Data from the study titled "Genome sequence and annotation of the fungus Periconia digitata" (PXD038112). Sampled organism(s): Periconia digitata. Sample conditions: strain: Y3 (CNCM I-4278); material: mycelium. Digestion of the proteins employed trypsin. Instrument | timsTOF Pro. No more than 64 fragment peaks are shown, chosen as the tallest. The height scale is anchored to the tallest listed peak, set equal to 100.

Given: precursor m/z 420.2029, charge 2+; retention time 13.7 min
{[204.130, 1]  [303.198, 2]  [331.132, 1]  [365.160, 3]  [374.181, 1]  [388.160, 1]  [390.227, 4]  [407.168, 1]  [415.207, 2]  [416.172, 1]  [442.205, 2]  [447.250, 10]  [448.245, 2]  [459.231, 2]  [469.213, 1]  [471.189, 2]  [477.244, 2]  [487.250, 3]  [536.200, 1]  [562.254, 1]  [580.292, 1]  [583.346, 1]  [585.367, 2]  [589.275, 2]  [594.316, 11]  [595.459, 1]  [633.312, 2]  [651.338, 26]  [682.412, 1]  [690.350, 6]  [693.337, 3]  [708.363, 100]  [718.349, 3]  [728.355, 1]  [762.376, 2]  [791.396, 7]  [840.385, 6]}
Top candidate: MGGFGSVGK (prob. 0.99)
Mods: none
Chemical formula: C36H58N10O11S
Calculated mass: 838.4007 Da
Precursor error: -11.3 ppm
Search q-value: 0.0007
Source protein: Arf-GAP domain-containing protein (PDIGIT_LOCUS10279, A0A9W4UJL5)
Observed mass: 838.391 Da
Stretches of unproven order: G8-K9
Annotated peaks: 204.130 y2, 303.198 y3, 390.227 y4, 447.250 y5, 594.316 y6, 651.338 y7, 708.363 y8, 690.350 y8-H2O